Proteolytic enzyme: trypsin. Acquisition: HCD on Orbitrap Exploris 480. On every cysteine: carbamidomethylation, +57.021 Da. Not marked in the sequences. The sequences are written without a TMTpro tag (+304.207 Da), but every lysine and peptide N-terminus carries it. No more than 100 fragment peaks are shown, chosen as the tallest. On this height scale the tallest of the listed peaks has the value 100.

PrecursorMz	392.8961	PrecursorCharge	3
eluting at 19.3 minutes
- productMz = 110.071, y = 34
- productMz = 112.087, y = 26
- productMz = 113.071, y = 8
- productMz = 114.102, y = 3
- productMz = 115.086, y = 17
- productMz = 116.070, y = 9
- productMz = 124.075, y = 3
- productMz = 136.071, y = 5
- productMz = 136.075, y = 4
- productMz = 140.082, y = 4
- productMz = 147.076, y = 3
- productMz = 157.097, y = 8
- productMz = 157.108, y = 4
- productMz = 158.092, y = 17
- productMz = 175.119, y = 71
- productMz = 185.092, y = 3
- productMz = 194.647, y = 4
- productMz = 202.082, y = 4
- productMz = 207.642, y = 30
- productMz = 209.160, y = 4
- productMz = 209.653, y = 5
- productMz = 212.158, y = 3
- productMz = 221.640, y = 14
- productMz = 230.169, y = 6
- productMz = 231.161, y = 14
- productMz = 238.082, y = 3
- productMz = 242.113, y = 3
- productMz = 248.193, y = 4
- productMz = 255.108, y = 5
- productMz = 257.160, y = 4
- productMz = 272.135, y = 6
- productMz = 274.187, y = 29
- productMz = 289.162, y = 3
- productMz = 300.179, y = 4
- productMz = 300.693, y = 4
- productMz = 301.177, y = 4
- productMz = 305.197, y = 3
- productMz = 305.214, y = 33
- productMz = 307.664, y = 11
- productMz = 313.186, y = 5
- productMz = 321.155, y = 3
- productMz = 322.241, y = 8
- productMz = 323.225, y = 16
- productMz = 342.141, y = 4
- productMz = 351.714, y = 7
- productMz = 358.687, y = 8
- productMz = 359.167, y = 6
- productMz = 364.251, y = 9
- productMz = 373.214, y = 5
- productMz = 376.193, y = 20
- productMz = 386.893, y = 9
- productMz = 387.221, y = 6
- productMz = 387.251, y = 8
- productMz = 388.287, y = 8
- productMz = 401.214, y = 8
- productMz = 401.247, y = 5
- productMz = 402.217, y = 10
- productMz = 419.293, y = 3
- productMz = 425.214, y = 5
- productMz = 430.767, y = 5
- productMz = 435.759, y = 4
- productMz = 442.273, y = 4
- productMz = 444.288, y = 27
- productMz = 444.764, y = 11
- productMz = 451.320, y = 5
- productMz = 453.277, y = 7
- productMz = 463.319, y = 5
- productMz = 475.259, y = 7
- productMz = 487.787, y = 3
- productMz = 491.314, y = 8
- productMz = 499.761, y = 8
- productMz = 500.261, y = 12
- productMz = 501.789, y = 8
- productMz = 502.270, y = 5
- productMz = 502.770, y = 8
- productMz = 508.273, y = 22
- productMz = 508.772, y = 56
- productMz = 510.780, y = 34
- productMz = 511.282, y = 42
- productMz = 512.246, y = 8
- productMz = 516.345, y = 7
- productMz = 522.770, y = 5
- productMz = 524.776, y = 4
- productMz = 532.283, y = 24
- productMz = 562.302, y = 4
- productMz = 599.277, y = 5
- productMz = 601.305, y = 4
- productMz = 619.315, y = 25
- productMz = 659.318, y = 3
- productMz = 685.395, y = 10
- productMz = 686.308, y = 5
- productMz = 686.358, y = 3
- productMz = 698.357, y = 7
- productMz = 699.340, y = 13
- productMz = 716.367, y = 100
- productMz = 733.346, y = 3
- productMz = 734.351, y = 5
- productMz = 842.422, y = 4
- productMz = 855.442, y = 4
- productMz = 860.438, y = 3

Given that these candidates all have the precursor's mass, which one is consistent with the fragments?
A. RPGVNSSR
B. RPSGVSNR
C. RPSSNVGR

RPSGVSNR (B).

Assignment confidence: 0.99
Ions assigned: y1+ 175.119, y2+ 289.162, y3+ 376.193, y4+ 475.259, y5+ 532.283, y6+ 619.315, y7+ 716.367, y7++ 358.687, b1++ 231.161, b4++ 351.714, b5++ 401.247, b6++ 444.764, b7++ 501.789, y1-H2O+ 157.108, y1-NH3+ 158.092, y2-NH3+ 272.135, y3-NH3+ 359.167, y6-H2O+ 601.305, y7-H2O+ 698.357, y7-NH3+ 699.340, b4-NH3+ 685.395, b6-H2O++ 435.759, p-H2O+++ 386.893, p-NH3+++ 387.221, internal PSG 242.113, immonium R-NH3 112.087, whole tag 305.214